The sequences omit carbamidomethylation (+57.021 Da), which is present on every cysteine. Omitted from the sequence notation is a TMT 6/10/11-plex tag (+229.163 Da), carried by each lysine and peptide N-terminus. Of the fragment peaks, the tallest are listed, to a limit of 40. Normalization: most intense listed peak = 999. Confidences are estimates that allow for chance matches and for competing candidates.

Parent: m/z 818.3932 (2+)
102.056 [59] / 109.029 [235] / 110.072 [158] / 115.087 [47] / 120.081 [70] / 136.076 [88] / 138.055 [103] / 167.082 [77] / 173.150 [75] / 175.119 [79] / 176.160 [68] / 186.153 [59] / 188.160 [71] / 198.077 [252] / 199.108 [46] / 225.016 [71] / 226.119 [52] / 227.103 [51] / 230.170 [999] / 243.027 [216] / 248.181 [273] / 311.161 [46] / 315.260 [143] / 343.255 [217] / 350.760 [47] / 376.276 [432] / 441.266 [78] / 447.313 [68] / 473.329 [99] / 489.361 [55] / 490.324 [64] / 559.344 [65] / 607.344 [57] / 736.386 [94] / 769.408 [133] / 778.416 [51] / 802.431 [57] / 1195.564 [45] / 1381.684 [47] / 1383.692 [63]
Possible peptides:
1. LFS[Phospho]QDECAK	almost certain
Modified residues: phosphorylation on S3; Chemical formula: C62[13C]8H113N14[15N]2O24PS; Monoisotopic mass: 1634.7781 Da; Precursor mass error: -3.8 ppm; Matched intensity: 50%; Backbone bonds with an ion: 6 of 8; Protein: RNA demethylase ALKBH5 (ALKBH5, Q6P6C2); Organism: Homo sapiens; Measured neutral mass: 1634.772 Da
Fragment assignments:
102.056  imm(E)
120.081  imm(F)
230.170  cleaved tag
315.260  a1
343.255  b1
376.276  y1
447.313  y2
490.324  b2
559.344  b3-H3PO4
607.344  y3
736.386  y4
769.408  p-H3PO4²⁺
802.431  b5-H3PO4
1195.564  y8-H3PO4

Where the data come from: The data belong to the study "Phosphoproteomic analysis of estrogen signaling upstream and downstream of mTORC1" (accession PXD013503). Species of origin: Homo sapiens. Experimental condition: strain: MCF-7; material: cells; mixed conditions: estrogen; estrogen plus rapamycin. Spectra were acquired on Q Exactive.